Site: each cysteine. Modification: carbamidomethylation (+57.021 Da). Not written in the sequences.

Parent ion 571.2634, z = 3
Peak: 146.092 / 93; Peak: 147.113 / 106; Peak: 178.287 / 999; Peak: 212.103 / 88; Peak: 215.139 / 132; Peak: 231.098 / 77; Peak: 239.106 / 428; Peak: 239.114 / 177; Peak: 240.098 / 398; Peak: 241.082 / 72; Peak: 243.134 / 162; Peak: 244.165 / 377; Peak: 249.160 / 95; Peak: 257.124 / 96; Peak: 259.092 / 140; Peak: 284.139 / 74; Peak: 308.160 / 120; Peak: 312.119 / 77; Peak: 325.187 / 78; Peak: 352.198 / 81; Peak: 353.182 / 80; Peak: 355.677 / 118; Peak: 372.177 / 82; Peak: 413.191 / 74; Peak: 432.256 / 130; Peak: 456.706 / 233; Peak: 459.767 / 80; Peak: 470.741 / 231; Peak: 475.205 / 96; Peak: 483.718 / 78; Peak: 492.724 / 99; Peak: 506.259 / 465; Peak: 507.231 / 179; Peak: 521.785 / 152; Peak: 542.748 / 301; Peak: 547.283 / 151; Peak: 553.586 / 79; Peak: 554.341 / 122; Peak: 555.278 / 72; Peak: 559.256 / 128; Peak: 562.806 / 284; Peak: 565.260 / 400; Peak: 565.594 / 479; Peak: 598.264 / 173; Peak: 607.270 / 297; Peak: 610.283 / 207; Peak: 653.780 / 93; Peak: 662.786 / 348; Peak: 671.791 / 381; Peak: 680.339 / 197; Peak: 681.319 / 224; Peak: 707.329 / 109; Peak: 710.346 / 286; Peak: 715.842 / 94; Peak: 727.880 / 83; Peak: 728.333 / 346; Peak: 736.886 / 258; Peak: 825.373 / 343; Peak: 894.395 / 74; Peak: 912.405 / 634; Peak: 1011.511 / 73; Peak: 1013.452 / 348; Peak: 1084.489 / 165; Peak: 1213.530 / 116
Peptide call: QQIEEATSDYDREK (prob. 99%)
Modified residues: none
Chemical formula: C70H110N20O30
Precursor error: -0.8 ppm
Cleavages seen: 11 of 13
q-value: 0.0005
Organism: Escherichia coli
Precursor neutral mass: 1710.768 Da
Annotated peaks:
147.113	y1
432.256	y3
547.283	y4
710.346	y5
355.677	y5^2
825.373	y6
413.191	y6^2
912.405	y7
456.706	y7^2
1013.452	y8
507.231	y8^2
1084.489	y9
542.748	y9^2
1213.530	y10
607.270	y10^2
671.791	y11^2
728.333	y12^2
257.124	b2
894.395	y7-H2O
598.264	y10-H2O^2
662.786	y11-H2O^2
239.114	b2-H2O
240.098	b2-NH3
352.198	b3-H2O
353.182	b3-NH3
610.283	b5-H2O
681.319	b6-H2O
565.260	parent-H2O^3
215.139	internal IE-CO
231.098	internal EE-CO
241.082	internal EE-H2O
243.134	internal IE
259.092	internal EE
372.177	internal IEE
565.594	parent-H2O^3 isotope

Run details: Species sampled: Escherichia coli. Sample details: run type: fraction series; strain: K12; material: affinity pull-down eluate from cell lysate; genotype: SPA-tagged rpoB; treatment: anti-FLAG pull-down, bait RpoB; extract: sulfo-SDA crosslinked tryptic peptides, peptide size exclusion fraction; fraction: SEC fraction 11. The protease used was trypsin. Instrument of acquisition: Orbitrap Fusion Lumos.